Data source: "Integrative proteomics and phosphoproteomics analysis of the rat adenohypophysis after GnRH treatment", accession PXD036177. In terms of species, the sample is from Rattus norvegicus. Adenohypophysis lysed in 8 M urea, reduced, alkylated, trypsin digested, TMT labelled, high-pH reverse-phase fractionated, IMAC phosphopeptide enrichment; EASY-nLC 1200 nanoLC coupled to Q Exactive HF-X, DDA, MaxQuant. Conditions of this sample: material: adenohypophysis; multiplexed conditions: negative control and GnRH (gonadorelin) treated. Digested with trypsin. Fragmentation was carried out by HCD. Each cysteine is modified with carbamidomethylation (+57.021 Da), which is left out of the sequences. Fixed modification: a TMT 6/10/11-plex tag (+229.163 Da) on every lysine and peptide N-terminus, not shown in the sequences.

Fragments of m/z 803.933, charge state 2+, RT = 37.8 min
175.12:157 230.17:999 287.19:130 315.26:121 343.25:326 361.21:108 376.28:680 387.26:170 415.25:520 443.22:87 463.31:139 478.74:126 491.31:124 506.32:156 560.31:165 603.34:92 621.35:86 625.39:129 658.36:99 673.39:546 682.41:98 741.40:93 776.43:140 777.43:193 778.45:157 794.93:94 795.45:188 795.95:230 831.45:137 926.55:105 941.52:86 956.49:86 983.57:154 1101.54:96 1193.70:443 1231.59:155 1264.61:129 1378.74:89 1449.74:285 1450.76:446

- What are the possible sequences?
  #1 LYCYSSIDK (0.99)

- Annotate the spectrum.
  376.28 is y1; 491.31 is y2; 778.45 is y5; 941.52 is y6; 1101.54 is y7; 1264.61 is y8; 343.25 is b1; 506.32 is b2; 1231.59 is b8; 315.26 is a1; 794.93 is parent-H2O 2+; 230.17 is cleaved tag